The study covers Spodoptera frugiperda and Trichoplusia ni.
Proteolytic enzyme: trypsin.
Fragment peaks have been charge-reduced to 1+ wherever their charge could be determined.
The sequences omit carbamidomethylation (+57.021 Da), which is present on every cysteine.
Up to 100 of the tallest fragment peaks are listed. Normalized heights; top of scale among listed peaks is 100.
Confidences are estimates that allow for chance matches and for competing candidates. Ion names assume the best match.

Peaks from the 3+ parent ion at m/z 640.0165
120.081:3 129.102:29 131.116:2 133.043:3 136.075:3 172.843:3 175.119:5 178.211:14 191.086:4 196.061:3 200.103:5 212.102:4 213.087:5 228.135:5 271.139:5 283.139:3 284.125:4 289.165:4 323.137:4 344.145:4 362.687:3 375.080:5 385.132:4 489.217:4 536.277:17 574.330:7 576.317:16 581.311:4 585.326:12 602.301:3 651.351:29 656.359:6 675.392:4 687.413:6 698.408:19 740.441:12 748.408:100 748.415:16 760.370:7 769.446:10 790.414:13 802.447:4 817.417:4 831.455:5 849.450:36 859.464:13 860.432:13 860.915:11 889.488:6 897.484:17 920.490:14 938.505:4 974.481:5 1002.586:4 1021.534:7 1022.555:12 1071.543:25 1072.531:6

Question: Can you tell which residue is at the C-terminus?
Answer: It is lysine (K).

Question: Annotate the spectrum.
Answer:
- y5, 651.351
- y6, 748.408
- y7, 849.450
- y8, 920.490
- y9, 1021.534
- b5, 585.326
- b6, 698.408
- b7, 769.446
- y1-H2O, 129.102
- y7-H2O, 831.455
- y11-NH3²⁺, 602.301
- AQ internal, 200.103
- DDL internal, 344.145
- PPMY internal, 489.217
- Y immonium, 136.075

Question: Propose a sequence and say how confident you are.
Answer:
#1 LKDDLIAQTATPPMYLK (99%)

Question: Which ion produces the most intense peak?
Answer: m/z 748.408: y6, the last 6 residues (PPMYLK), charge 1+.

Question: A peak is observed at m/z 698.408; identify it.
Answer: mz=698.408; ion=b6; description=the first 6 residues (LKDDLI), charge 1+

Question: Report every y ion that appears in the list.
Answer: y5, y6, y7, y8 and y9.

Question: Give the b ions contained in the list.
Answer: b5, b6 and b7.